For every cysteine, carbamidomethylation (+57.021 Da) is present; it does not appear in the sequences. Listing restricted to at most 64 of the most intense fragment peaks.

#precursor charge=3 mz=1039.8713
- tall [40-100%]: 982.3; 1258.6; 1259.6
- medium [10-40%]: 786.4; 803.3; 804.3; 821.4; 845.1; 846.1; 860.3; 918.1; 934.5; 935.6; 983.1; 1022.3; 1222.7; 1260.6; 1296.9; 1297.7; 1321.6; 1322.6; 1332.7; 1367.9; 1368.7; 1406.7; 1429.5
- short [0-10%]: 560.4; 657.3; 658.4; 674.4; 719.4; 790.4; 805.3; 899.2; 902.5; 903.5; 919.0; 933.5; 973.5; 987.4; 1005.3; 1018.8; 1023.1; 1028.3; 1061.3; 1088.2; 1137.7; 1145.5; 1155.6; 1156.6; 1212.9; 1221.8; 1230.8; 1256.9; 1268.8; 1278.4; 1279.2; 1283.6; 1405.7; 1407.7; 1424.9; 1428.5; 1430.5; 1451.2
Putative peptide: AGAAIAAGCTVVLKPAEDTPYSALALCDLAK
Confidence: probable
Modified residues: only the fixed ones; Elemental formula: C136H225N35O44S2; Precursor error: +1.1 ppm; Matched intensity: 36%; Backbone bonds with an ion: 11 of 30; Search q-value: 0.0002; Order not fixed by the main ion series: A1-I5, G8-V11, V12-L13, P15-T19, P20-A23, C27-K31
Peaks accounted for:
* 719.4 = y6
* 790.4 = y7
* 903.5 = y8
* 1321.6 = y12
* 918.1 = y17++
* 982.3 = y18++
* 1088.2 = y20++
* 1296.9 = y24++
* 1332.7 = y25++
* 1367.9 = y26++
* 1155.6 = b13
* 1283.6 = b14
* 899.2 = b19++
* 1256.9 = b26++
* 1405.7 = y13-NH3
* 1137.7 = y21++ or b13-H2O
* 1259.6 = y23-NH3++ or y23-H2O++

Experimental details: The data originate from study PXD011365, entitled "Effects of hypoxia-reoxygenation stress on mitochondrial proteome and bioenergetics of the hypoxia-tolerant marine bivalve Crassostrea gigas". The sample derives from Magallana gigas. Conditions of this sample: material: gill mitochondria; extract: phosphoprotein-enriched mitochondrial proteins. Proteins were proteolysed with trypsin. Fragment masses are of low resolution, good to about 0.5 m/z.